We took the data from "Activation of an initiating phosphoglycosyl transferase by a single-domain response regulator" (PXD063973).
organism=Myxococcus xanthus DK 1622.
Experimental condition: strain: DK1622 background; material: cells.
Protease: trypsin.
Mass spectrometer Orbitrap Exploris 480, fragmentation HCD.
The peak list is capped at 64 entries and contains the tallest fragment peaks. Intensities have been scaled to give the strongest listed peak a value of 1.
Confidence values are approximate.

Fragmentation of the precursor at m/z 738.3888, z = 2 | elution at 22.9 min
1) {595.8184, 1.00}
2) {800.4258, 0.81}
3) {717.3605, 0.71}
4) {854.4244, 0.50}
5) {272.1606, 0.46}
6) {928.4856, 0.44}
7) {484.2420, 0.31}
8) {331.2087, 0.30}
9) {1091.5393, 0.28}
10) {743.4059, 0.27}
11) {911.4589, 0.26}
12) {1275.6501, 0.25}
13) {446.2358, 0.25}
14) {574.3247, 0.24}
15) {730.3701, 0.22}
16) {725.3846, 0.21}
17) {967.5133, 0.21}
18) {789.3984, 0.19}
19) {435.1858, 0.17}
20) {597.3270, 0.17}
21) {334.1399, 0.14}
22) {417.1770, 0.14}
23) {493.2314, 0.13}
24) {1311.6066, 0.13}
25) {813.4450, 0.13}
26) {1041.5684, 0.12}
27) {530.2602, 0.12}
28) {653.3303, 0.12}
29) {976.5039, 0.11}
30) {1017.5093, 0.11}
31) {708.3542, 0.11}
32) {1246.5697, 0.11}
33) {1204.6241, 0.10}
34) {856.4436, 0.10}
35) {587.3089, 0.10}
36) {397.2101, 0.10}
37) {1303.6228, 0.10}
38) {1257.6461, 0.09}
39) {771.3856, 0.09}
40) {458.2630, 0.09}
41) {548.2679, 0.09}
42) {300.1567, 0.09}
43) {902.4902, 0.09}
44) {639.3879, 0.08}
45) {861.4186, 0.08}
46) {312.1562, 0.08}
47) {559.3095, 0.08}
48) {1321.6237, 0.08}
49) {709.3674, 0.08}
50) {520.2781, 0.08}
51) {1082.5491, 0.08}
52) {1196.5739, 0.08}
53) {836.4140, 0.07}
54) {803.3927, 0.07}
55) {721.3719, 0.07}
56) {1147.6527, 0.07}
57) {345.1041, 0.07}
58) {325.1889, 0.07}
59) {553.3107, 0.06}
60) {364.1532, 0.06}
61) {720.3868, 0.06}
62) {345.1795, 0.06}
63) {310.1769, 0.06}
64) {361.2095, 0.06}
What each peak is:
- y6, 639.3879
- y8, 813.4450
- y9, 976.5039
- y10, 1091.5393
- y11, 1204.6241
- y12, 1275.6501
- b3, 272.1606
- y12-H2O, 1257.6461
Proposed peptide: TVAIDYSSPNIAKP (90%)
Modified residues: none
Molecular formula: C66H106N16O22
Theoretical neutral mass: 1474.7668 Da
Cleavages seen: 6 of 13
Protein match: Arginine--tRNA ligase (argS, Q1D785)
Position in protein: 117-130
Termini: one end was not made by the enzyme